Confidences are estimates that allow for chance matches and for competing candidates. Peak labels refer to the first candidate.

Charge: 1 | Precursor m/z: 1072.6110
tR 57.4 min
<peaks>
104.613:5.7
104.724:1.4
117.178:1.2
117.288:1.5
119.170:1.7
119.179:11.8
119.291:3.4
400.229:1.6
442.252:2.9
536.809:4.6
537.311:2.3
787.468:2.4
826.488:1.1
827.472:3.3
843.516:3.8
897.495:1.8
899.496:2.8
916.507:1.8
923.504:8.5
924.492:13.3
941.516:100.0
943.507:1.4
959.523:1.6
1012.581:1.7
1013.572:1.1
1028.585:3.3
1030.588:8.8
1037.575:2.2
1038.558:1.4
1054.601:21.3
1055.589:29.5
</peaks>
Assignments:
- 787.468: y7
- 916.507: y8
- 442.252: b3
- 826.488: b7
- 941.516: b8
- 923.504: b8-H2O
- 924.492: b8-NH3
- 1054.601: parent-H2O
- 1055.589: parent-NH3
Proposed sequence: RERGITIDI
Chance of being right: 75%
Runners-up: RERGITLDL (25%)
Neutral mass: 1071.604 Da

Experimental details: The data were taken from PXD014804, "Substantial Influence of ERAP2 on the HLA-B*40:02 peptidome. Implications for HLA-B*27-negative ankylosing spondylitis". Taxon: Homo sapiens. Recorded for this sample: strain: HMy2.C1R transfected with HLA-B*40:02; material: B lymphoblastoid cells; extract: HLA class I-bound peptides (W6/32 immunoaffinity, acid elution). Sample preparation did not include digestion with a protease. Which instrument and fragmentation? Q Exactive and HCD.